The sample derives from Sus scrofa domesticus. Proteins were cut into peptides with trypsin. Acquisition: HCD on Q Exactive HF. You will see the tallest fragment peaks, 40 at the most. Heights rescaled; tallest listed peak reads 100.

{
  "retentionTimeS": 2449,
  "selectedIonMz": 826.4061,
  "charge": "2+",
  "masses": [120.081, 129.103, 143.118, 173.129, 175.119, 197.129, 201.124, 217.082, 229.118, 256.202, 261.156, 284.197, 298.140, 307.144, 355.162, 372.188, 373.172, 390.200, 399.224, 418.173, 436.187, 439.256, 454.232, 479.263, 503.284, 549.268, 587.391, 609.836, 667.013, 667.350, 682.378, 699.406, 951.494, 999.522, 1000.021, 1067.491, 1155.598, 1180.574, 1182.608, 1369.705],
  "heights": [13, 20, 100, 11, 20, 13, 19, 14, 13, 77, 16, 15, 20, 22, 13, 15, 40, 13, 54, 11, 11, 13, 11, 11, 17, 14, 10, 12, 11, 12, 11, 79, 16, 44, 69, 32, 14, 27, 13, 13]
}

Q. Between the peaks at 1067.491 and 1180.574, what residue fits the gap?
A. Observed 113.083, residue mass 113.084, matched to leucine or isoleucine (L/I).

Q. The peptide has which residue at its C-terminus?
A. The residue is lysine (K).

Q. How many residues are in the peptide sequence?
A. Residues: 15.

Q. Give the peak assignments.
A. 307.144: y2 | 436.187: y3 | 549.268: y4 | 1067.491: y9 | 1180.574: y10 | 217.082: b2 | 373.172: b4 | 129.103: y1-18 | 418.173: y3-18 | 298.140: b3-18 | 355.162: b4-18 | 454.232: b5-18

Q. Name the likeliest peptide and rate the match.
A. DTVGVLGTSC[Carbamidomethyl]ILEC[Carbamidomethyl]K
Chance of being right: 0.99